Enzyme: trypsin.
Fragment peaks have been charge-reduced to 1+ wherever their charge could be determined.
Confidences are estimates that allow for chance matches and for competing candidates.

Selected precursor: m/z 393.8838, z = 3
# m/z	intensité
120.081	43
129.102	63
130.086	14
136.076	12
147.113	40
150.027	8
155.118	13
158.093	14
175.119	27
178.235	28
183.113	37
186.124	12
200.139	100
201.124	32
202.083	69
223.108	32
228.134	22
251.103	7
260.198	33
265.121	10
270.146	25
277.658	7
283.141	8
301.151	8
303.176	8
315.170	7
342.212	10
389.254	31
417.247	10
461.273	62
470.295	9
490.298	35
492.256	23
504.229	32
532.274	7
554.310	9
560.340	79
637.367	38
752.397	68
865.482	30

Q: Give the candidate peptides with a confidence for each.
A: ISNLDFTGGKK
Estimated probability: 0.99

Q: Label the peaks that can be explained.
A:
  120.08 imm. F
  129.10 y_1-H2O
  130.09 y_1-NH3
  147.11 y_1
  183.11 b_2-H2O
  201.12 b_2
  315.17 b_3
  389.25 y_4
  490.30 y_5
  637.37 y_6
  752.40 y_7
  865.48 y_8

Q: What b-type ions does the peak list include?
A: b2 and b3.

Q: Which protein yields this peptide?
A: Protein timeless homolog (LOC113500526, A0A7E5W9J4, Trichoplusia ni), residues 307 to 317.